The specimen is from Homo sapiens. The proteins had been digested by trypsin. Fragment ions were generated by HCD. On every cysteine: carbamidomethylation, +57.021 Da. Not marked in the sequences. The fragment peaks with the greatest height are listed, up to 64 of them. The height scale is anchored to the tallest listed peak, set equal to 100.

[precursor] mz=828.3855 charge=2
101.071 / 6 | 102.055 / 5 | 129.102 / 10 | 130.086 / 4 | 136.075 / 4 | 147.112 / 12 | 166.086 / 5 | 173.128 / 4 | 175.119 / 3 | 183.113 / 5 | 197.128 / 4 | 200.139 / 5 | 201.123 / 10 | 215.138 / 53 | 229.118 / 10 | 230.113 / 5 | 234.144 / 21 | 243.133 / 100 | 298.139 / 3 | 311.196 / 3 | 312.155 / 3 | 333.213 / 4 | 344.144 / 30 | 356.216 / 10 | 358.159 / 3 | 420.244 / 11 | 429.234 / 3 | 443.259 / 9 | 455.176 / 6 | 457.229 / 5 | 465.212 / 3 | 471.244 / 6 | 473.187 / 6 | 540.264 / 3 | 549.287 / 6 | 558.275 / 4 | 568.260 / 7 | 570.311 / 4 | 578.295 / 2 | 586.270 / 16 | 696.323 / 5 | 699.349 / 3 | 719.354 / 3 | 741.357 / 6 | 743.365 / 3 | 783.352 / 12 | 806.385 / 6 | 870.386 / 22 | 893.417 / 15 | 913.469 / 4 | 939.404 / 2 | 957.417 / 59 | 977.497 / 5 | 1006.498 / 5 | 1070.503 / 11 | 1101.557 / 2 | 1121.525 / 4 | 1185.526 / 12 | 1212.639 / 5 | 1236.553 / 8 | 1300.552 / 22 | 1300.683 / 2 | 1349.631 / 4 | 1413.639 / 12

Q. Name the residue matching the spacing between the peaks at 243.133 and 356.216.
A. The gap equals 113.083 and corresponds to leucine or isoleucine (L/I), which has a residue mass of 113.084.

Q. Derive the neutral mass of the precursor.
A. Evaluating 2 × (m/z − 1.00728) gives 1654.756 Da.

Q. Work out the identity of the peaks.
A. y1+ (147.112); y2+ (234.144); y3+ (333.213); y4+ (420.244); y5+ (549.287); y6+ (696.323); y7+ (783.352); y8+ (870.386); y9+ (957.417); y10+ (1070.503); y11+ (1185.526); y12+ (1300.552); y13+ (1413.639); b2+ (243.133); b3+ (356.216); b4+ (471.244); b5+ (586.270); b6+ (699.349); y1-H2O+ (129.102); y1-NH3+ (130.086); y7-CH4SO+ (719.354); y8-CH4SO+ (806.385); y9-CH4SO+ (893.417); y9-H2O+ (939.404); y10-CH4SO+ (1006.498); y11-CH4SO+ (1121.525); y12-CH4SO+ (1236.553); y13-CH4SO+ (1349.631); b5-H2O+ (568.260); a2+ (215.138); a5+ (558.275); internal LS-CO (173.128); internal LS-H2O (183.113); internal LS (201.123); internal ID (229.118); internal IDD (344.144); internal EID (358.159); internal IDDL (457.229); internal EIDD (473.187); immonium E (102.055)

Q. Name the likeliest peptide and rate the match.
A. LEIDDLSSSM[Oxidation]ESVSK 0.99

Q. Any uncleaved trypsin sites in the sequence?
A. No missed cleavages.

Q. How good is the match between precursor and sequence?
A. Compared with the calculated m/z (828.3877), the error amounts to -2.6 ppm.